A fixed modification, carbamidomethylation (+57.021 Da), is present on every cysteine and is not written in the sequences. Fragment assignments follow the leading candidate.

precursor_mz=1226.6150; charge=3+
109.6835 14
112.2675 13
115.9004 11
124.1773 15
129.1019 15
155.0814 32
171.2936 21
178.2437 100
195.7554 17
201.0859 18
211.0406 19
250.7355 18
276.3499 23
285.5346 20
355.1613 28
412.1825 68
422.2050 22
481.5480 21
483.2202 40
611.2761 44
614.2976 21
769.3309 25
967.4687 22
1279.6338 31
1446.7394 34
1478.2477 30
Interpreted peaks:
mz,ion
614.2976,y6+
1279.6338,y11+
155.0814,b2+ +[Delta:H(2)C(2)]-AG
355.1613,b4+ +AE
412.1825,b5+ +G
483.2202,b6+ +A
611.2761,b7+ +Q
Call: [Delta:H(2)C(2)]-AGAEGAQIIENPILSNFKEGM[Oxidation]SVLEYFISSHGAR - very weak
Neutral mass: 3676.823 Da

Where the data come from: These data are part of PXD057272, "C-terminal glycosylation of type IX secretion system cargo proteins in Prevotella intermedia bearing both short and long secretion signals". Organism: Prevotella intermedia ATCC 25611 = DSM 20706. Conditions of this sample: strain: ATCC 25611; medium: brain-heart infusion and tryptic soy broth with hemin, vitamin K and cysteine; time: 24 h growth. Digestion protease: trypsin. For these measurements the instrument was Orbitrap Fusion Lumos.